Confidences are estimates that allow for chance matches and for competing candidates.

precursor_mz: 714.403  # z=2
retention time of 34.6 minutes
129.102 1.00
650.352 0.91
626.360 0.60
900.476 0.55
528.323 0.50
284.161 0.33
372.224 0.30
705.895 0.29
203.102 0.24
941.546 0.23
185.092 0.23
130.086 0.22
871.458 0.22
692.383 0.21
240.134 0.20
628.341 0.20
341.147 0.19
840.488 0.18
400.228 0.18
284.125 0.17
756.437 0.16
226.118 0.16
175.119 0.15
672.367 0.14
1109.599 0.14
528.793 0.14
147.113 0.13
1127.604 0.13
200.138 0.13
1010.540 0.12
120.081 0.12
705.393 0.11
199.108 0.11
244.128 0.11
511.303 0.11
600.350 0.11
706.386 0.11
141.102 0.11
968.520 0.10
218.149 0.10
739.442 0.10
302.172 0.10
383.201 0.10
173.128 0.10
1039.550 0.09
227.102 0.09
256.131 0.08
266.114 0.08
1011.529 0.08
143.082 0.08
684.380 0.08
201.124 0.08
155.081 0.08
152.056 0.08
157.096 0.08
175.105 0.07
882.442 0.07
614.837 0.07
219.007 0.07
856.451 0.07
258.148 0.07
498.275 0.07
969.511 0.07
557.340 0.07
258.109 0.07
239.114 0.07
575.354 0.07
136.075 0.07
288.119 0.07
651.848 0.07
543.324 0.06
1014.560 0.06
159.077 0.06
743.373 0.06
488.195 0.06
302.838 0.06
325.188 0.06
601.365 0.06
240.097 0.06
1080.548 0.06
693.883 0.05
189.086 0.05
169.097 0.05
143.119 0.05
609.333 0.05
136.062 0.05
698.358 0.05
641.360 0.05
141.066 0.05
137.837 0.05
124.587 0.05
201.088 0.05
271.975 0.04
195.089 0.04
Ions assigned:
  147.113 y1 +K
  218.149 y2 +A
  372.224 y4 +PG
  528.323 y5 +R
  756.437 y7 +LD
  871.458 y8 +D
  203.102 b2 +TT
  302.172 b3 +V
  557.340 b5 +VR
  672.367 b6 +D
  900.476 b8 +LD
  528.793 b9²⁺ +R
  129.102 y1-H2O
  130.086 y1-NH3
  200.138 y2-H2O
  201.124 y2-NH3
  258.148 y3-NH3
  511.303 y5-NH3
  1010.540 y9-NH3
  1109.599 y10-NH3
  185.092 b2-H2O
  284.161 b3-H2O
  1039.550 b9-NH3
  175.105 a2
  705.393 parent-H2O²⁺
  705.895 parent-NH3²⁺
  226.118 internal-PGA
ID: TTVVRDLDRPGAK (0.99)
Molecular formula: C60H106N20O20
Explained intensity: 44%
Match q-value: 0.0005
Peptide ends: one end was not made by the enzyme
Order not fixed by the main ion series: V4-R5, L7-D8, P10-G11

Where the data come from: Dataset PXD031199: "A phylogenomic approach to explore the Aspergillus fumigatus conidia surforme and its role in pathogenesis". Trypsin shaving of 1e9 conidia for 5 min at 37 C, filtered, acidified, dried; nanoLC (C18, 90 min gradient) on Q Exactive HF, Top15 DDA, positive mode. Sample details: material: conidial surface peptides (trypsin shaving); medium: potato dextrose agar. Proteolysis was carried out with trypsin. Instrument used: Q Exactive HF.